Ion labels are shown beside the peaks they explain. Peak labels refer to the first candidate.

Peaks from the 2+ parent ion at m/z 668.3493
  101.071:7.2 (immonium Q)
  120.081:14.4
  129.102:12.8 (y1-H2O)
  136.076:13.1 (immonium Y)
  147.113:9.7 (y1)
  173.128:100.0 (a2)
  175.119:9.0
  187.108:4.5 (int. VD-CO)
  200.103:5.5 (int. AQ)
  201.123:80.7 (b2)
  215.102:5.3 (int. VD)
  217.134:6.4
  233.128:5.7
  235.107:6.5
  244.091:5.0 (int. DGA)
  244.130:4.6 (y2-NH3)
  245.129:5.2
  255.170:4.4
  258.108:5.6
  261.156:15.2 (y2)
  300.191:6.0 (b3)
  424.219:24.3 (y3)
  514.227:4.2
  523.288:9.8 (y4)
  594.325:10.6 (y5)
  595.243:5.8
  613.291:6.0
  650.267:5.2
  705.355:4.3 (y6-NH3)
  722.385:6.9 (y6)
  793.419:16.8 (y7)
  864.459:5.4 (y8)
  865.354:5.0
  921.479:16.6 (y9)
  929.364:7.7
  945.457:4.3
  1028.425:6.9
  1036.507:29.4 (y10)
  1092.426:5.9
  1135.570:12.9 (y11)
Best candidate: SLVDGAAQAVYNK
Confidence: 99%
Also possible: nothing close
Calculated mass: 1334.6830 Da
Precursor mass error: +0.8 ppm
Share of listed intensity explained: 79%
Bond coverage: 11 of 12
Order not fixed by the main ion series: S1-L2

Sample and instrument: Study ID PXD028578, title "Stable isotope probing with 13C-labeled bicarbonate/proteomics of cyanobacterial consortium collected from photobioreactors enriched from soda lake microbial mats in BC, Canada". Conditions of this sample: organism: cyanobacterial consortium (Candidatus Phormidium alkaliphilum with heterotrophic bacteria); material: cell pellet; treatment: 13C-bicarbonate (2% 13C); setting: stirred photobioreactor, 16:8 h light:dark. Proteins were proteolysed with trypsin. These are HCD spectra acquired on Q Exactive.